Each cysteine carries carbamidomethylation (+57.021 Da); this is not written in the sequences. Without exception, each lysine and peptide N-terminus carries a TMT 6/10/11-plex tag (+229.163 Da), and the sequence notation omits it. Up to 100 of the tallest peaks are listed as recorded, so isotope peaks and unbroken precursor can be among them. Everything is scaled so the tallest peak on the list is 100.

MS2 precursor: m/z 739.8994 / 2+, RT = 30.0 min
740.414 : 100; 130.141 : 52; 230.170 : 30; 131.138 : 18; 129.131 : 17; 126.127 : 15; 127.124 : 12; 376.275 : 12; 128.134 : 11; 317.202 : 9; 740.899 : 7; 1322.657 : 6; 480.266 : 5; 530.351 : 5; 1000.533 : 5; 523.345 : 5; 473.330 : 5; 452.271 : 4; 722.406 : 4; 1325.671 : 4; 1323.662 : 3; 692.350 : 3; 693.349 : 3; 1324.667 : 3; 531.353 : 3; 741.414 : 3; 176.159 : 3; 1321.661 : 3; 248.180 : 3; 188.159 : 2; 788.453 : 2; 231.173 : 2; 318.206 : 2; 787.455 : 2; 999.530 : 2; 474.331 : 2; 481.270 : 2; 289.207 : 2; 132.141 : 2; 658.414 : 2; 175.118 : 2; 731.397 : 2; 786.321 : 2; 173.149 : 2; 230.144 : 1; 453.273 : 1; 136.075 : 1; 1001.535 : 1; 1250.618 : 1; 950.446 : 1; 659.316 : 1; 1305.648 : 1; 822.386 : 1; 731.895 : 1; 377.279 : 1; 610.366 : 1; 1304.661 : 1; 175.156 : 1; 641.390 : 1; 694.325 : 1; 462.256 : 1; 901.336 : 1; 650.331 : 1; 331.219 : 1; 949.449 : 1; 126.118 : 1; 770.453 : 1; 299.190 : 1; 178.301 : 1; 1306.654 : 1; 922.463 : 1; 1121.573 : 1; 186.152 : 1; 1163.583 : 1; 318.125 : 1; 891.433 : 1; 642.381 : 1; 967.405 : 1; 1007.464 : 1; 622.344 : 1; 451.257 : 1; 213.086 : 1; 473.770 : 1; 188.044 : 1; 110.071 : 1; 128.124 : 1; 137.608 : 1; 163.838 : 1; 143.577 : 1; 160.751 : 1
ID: SYPDEQGPK
Confidence: 99%
Theoretical neutral mass: 1477.7819 Da
Precursor mass error: +1.6 ppm
Intensity explained: 54%
Bond coverage: 7 of 8
Source protein: Inactive glycosyltransferase 25 family member 3 (Cercam, A3KGW5)
Species: Mus musculus
Neutral mass: 1477.784 Da
Ion assignments:
y1	376.275
y2	473.330
y3	530.351
y4	658.414
y5	787.455
y7	999.530
b1	317.202
b2	480.266
b4	692.350
b6	949.449
y4-NH3	641.390
b2-H2O	462.256
a1	289.207
a2	452.271
precursor-NH3++	731.397
Y immonium	136.075
cleaved tag	230.170
tag reporter	126.118
tag reporter	126.127
tag reporter	127.124
tag reporter	128.124
tag reporter	128.134
tag reporter	129.131
tag reporter	130.141
tag reporter	131.138
tag reporter 13C	132.141
cleaved tag 13C	231.173
b1 13C	318.206
y1 13C	377.279
a2 13C	453.273
y2 13C	474.331
b2 13C	481.270
y3 13C	531.353
precursor-NH3++ 13C	731.895

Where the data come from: Organisms in this study: Homo sapiens and Mus musculus. Sample conditions: method: TMT isobaric labelling, high pH reversed-phase fractionation, nanoLC-MS/MS DDA; fraction: fraction 7. Digestion enzyme: trypsin. Tandem mass spectra were obtained by HCD.